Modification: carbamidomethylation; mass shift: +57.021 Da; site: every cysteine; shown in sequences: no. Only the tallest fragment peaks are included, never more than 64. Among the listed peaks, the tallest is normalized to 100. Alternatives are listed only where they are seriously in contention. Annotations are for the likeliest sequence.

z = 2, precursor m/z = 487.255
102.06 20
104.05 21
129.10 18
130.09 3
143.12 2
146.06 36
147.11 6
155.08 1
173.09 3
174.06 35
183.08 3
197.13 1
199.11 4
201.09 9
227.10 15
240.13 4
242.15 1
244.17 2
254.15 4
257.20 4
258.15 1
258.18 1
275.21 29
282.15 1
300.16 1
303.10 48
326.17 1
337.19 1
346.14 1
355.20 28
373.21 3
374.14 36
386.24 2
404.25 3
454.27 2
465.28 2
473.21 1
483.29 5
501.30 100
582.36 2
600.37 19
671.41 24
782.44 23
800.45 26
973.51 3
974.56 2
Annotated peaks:
  102.06 immonium E
  104.05 immonium M
  129.10 y1-H2O
  130.09 y1-NH3
  146.06 a1
  147.11 y1
  173.09 int EA-CO
  174.06 b1
  183.08 int EA-H2O
  197.13 int VP
  199.11 int PE-CO
  201.09 int EA
  227.10 int PE
  240.13 int EK-H2O
  242.15 y4-H2O++
  257.20 y2-H2O
  258.15 int EK
  258.18 y2-NH3
  275.21 y2
  282.15 int EAV-H2O
  300.16 int EAV
  303.10 b2
  326.17 int VPE
  337.19 int PEK-H2O
  346.14 a3
  355.20 int PEK
  374.14 b3
  386.24 y3-H2O
  404.25 y3
  454.27 int VPEK
  473.21 b4
  483.29 y4-H2O
  501.30 y4
  582.36 y5-H2O
  600.37 y5
  671.41 y6
  782.44 y7-H2O
  800.45 y7
  973.51 p
What it could be: {"[Acetyl]-MEAVPEKK": "secure, 99%"}
Chemical formula: C42H72N10O14S
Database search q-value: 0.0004
Protein: Large ribosomal subunit protein uL30 (Rpl7, P14148)
Organism: Mus musculus
Order not fixed by the main ion series: none

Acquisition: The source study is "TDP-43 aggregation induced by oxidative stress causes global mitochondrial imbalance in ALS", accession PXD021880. Sampled organism(s): Mus musculus. The proteins had been digested by trypsin. Source instrument: Q Exactive HF. Peaks come from MaxQuant's processed lists, in which most multiply charged fragments are given as 1+.